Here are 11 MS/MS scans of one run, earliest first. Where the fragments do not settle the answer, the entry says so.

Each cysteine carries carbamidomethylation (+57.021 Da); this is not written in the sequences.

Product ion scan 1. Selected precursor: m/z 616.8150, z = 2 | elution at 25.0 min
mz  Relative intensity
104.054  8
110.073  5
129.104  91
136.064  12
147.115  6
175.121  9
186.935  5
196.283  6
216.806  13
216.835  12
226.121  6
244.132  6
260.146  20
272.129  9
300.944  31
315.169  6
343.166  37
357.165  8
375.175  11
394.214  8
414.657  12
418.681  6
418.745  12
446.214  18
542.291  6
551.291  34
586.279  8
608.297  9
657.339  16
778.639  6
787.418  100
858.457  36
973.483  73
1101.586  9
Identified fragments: 175.121 (y(1)), 787.418 (y(8)), 394.214 (y(8)(2+)), 858.457 (y(9)), 973.483 (y(10)), 1101.586 (y(11)), 551.291 (y(11)(2+)), 260.146 (b(2)), 375.175 (b(3)), 446.214 (b(4)), 542.291 (y(11)-H2O(2+)), 357.165 (b(3)-H2O), 608.297 (prec-NH3(2+)), 244.132 (int KD), 315.169 (int KDA), 104.054 (imm M)
Best hit: MKDAPNSGGLSR - 0.90
Chemical formula: C49H85N17O18S; Error: +14.2 ppm

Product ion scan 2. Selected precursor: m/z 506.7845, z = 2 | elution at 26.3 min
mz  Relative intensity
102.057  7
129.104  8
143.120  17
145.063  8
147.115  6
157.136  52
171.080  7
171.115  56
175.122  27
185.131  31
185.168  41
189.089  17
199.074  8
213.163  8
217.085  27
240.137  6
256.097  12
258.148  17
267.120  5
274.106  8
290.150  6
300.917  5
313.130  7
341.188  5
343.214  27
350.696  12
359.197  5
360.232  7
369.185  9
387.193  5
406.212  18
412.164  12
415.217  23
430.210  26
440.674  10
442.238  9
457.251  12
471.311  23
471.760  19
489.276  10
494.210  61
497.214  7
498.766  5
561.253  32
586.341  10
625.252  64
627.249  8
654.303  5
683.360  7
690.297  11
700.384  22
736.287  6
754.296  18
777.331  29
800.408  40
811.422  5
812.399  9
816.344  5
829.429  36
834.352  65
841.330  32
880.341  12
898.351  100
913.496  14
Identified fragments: none
Best hit: unidentified

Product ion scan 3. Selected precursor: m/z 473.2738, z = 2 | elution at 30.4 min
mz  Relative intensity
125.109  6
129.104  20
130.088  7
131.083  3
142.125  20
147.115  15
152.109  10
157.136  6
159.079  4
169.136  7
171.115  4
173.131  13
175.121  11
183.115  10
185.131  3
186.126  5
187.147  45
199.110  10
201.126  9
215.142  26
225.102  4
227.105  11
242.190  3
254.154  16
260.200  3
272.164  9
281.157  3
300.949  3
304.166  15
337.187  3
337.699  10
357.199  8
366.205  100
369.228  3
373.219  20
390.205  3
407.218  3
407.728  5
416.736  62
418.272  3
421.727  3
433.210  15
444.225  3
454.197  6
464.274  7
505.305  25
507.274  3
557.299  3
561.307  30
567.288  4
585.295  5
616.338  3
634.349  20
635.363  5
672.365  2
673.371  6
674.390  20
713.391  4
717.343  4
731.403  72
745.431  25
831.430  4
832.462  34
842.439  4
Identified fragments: 147.115 (y(1)), 260.200 (y(2)), 418.272 (y(4)), 505.305 (y(5)), 634.349 (y(6)), 731.403 (y(7)), 366.205 (y(7)(2+)), 215.142 (b(2)), 585.295 (b(6)), 129.104 (y(1)-H2O), 130.088 (y(1)-NH3), 242.190 (y(2)-H2O), 201.126 (y(4)-NH3(2+)), 616.338 (y(6)-H2O), 713.391 (y(7)-H2O), 357.199 (y(7)-H2O(2+)), 407.728 (y(8)-H2O(2+)), 567.288 (b(6)-H2O), 187.147 (a(2)), 557.299 (a(6)), 131.083 (int GT-CO), 159.079 (int GT), 171.115 (int TP-CO), 199.110 (int TP), 227.105 (int PE), 254.154 (int GTL-H2O), 272.164 (int GTL)
Best hit: LTPESGTLK - 0.98
Chemical formula: C41H72N10O15; Error: +16.0 ppm

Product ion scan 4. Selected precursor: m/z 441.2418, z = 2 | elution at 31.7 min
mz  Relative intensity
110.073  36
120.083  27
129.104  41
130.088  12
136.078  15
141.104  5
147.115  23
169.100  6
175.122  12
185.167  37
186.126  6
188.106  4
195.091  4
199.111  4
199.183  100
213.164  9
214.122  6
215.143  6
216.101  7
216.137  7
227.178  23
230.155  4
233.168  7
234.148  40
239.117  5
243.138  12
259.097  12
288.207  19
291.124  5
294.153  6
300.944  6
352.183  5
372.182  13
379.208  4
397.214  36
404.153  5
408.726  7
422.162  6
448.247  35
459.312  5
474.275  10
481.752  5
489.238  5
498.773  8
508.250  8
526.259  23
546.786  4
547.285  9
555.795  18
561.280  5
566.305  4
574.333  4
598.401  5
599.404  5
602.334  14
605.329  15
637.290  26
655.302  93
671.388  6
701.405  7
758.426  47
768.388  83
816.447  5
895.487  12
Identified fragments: 147.115 (y(1)), 234.148 (y(2)), 397.214 (y(3)), 526.259 (y(4)), 655.302 (y(5)), 768.388 (y(6)), 227.178 (b(2)), 129.104 (y(1)-H2O), 130.088 (y(1)-NH3), 216.137 (y(2)-H2O), 508.250 (y(4)-H2O), 637.290 (y(5)-H2O), 199.183 (a(2)), 215.143 (int LE-CO), 243.138 (int LE), 259.097 (int EE), 372.182 (int LEE), 404.153 (int EEY-H2O), 422.162 (int EEY), 136.078 (imm Y)
Best hit: ILEEYSK - 0.99
Chemical formula: C40H64N8O14; Error: +16.8 ppm
Probably co-isolated: IVNTHGVQGELR (3+), giving 175.122 (y(1)), 213.164 (b(2)), 288.207 (y(2)), 474.275 (y(4)), 602.334 (y(5)), 701.405 (y(6)), 758.426 (y(7)), 895.487 (y(8))

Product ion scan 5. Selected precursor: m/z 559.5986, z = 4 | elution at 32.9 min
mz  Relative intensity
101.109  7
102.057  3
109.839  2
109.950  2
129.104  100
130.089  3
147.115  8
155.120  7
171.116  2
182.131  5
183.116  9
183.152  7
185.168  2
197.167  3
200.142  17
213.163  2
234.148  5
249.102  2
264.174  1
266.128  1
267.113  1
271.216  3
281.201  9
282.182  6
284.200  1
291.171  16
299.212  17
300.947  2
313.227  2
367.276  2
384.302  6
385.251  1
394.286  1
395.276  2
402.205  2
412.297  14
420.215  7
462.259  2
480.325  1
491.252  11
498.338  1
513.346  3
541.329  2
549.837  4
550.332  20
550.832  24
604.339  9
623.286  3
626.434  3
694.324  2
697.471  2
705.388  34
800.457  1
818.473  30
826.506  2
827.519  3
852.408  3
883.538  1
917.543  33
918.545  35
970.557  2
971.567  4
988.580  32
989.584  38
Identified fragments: none
Best hit: unassigned

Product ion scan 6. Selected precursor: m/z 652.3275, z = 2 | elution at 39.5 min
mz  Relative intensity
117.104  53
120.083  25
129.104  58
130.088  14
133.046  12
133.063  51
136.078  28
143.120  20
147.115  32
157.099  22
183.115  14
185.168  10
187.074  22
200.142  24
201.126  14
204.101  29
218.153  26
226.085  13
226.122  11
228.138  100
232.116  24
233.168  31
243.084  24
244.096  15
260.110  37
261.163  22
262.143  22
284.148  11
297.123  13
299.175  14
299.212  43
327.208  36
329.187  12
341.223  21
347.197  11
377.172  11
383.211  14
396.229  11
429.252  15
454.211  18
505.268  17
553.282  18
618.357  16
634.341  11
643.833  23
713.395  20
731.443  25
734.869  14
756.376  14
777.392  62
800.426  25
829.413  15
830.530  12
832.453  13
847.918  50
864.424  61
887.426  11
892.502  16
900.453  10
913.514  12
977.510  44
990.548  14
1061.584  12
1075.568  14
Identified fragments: 133.063 (y(1)), 204.101 (y(2)), 756.376 (y(7)), 261.163 (b(2)), 187.074 (y(2)-NH3), 233.168 (a(2)), 120.083 (imm F)
Best hit: FLEGTPQNNVAN - 0.85; anything else - 0.15
Chemical formula: C56H86N16O20; Error: +15.3 ppm

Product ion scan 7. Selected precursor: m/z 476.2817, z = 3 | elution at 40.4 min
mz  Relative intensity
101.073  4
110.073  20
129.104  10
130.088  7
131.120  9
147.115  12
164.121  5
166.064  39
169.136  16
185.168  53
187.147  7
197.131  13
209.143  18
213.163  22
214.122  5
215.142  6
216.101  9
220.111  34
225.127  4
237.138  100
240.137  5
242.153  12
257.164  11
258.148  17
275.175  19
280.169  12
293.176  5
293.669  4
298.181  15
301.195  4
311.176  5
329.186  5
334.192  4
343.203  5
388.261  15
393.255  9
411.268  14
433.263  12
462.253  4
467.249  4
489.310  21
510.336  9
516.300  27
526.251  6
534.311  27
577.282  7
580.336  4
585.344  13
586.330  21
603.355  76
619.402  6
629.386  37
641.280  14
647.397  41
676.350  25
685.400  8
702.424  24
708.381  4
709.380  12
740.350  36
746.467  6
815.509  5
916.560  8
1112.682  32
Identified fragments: none
Best hit: unidentified

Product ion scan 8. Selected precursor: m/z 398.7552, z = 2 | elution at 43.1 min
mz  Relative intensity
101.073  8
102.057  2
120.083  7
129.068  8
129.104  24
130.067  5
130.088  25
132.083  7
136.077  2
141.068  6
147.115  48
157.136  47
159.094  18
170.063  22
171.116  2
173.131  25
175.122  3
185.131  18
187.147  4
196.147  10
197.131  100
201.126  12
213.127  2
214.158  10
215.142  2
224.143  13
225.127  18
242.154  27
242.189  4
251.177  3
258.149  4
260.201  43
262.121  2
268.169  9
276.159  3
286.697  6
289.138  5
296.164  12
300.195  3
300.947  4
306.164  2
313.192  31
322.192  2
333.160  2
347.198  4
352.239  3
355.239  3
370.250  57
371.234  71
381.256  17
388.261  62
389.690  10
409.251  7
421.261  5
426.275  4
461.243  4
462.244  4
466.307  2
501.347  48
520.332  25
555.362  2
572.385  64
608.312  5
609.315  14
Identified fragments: 147.115 (y(1)), 260.201 (y(2)), 388.261 (y(3)), 501.347 (y(4)), 251.177 (y(4)(2+)), 572.385 (y(5)), 286.697 (y(5)(2+)), 225.127 (b(2)), 296.164 (b(3)), 409.251 (b(4)), 129.104 (y(1)-H2O), 130.088 (y(1)-NH3), 242.189 (y(2)-H2O), 370.250 (y(3)-H2O), 371.234 (y(3)-NH3), 555.362 (y(5)-NH3), 197.131 (a(2)), 268.169 (a(3)), 381.256 (a(4)), 157.136 (int LA-CO), 185.131 (int LA), 214.158 (int IQ-CO), 242.154 (int IQ), 313.192 (int AIQ), 355.239 (int IQI), 426.275 (int LAIQ), 101.073 (imm Q)
Best hit: [Gln->pyro-Glu]-QLAIQIK - 0.20; [Gln->pyro-Glu]-QLIAQIK - 0.15; [Gln->pyro-Glu]-QLIAQLK - 0.15; anything else - 0.50

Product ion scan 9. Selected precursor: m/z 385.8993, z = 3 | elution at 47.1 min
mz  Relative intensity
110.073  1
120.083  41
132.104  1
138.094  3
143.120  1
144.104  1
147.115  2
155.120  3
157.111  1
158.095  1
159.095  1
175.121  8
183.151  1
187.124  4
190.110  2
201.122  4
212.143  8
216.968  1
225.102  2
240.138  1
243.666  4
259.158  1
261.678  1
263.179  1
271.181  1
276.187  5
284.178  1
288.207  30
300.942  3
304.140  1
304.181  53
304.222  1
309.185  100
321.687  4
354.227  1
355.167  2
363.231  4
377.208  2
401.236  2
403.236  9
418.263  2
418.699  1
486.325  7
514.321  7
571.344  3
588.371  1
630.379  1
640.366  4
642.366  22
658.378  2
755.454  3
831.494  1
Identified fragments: none
Best hit: none found

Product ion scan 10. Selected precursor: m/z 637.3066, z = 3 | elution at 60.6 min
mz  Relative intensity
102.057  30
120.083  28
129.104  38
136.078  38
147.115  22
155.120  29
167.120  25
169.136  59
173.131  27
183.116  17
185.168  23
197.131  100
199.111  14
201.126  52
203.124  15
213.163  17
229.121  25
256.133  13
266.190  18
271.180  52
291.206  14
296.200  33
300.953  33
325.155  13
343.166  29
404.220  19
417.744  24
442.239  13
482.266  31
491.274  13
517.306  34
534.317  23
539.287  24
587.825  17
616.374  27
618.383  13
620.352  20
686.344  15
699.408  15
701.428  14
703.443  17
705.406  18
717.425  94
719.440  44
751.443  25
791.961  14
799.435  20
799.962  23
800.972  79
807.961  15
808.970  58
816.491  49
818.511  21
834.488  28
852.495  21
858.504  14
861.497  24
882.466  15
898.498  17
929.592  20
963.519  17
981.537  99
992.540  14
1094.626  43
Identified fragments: none
Best hit: no reliable match

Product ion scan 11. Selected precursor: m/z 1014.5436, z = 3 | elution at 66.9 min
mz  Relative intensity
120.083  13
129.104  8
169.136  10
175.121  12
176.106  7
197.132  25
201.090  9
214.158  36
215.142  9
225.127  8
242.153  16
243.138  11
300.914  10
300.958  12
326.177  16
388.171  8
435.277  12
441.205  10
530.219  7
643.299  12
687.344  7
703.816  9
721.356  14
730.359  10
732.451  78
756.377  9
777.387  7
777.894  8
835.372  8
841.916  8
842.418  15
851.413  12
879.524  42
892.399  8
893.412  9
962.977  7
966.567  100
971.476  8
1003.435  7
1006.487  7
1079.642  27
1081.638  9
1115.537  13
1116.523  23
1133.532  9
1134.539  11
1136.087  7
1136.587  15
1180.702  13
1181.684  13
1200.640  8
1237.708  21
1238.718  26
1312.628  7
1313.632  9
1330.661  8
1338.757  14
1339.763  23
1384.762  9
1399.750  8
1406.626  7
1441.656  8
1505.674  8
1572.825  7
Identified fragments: none
Best hit: no confident match

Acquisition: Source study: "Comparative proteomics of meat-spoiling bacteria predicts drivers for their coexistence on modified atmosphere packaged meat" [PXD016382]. The sample: material: bacterial cells; medium: meat simulation medium; time: exponential growth phase. Digest: trypsin. Acquired on Q Exactive HF-X with HCD.